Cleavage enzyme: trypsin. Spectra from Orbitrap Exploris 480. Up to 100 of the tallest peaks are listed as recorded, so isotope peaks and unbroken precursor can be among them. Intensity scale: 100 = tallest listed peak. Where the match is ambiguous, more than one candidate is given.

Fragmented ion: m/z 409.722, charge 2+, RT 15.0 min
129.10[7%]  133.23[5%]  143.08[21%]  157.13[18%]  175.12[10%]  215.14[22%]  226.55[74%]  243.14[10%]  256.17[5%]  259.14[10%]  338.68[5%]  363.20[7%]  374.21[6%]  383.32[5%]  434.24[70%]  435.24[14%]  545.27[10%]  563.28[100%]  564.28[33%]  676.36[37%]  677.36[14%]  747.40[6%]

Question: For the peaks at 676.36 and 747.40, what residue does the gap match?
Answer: The residue mass of alanine (A) is 71.04, which matches the gap of 71.04.

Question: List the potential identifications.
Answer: AAIEASTR (prob. 0.99)

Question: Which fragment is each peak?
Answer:
ion	m/z
b2	143.08
y1	175.12
int(IE-CO)	215.14
int(IE)	243.14
b3	256.17
y2-NH3	259.14
y6 2+	338.68
y3	363.20
y4	434.24
y4 iso1	435.24
y5-H2O	545.27
y5	563.28
y5 iso1	564.28
y6	676.36
y6 iso1	677.36
y7	747.40

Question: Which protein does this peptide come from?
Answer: Alcohol dehydrogenase 1 (ADH1, P00330, Saccharomyces cerevisiae), residues 251 to 258.

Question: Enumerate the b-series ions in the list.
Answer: b2 and b3.